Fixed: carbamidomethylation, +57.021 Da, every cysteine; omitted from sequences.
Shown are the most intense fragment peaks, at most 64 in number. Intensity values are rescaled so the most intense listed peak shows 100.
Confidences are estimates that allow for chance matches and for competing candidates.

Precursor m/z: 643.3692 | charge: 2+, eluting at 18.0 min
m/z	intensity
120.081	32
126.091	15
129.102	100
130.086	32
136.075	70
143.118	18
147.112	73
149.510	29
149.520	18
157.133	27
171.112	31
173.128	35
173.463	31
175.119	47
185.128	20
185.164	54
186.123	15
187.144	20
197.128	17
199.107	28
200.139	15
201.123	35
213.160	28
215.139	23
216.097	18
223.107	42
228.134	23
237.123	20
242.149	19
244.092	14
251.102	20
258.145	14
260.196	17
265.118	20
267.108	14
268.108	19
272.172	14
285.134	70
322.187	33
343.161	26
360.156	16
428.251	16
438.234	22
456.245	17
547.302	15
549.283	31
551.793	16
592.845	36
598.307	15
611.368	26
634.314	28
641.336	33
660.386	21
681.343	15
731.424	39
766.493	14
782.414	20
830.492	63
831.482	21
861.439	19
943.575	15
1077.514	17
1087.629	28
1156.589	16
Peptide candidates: {"TPGSIVAIRPM(+15.99)K": "high"}
Backbone bonds with an ion: 8 of 11
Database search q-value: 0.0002
Order not fixed by the main ion series: G3-S4, R9-M11
Explained peaks: 129.102 -> y(1)-H2O, 130.086 -> y(1)-NH3, 147.112 -> y(1), 171.112 -> a(2), 199.107 -> b(2), 228.134 -> a(3), 258.145 -> GSI internal, 343.161 -> b(4), 428.251 -> a(5), 438.234 -> b(5)-H2O, 456.245 -> b(5), 547.302 -> y(4), 592.845 -> y(11)^2, 611.368 -> p-CH4SO^2, 660.386 -> y(5), 731.424 -> y(6), 766.493 -> y(7)-CH4SO, 830.492 -> y(7), 943.575 -> y(8), 1087.629 -> y(10)

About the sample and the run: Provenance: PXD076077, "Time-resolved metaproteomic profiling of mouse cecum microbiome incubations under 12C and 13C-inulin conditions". For digestion, trypsin was used. Note that the data were acquired on Orbitrap Fusion with HCD fragmentation.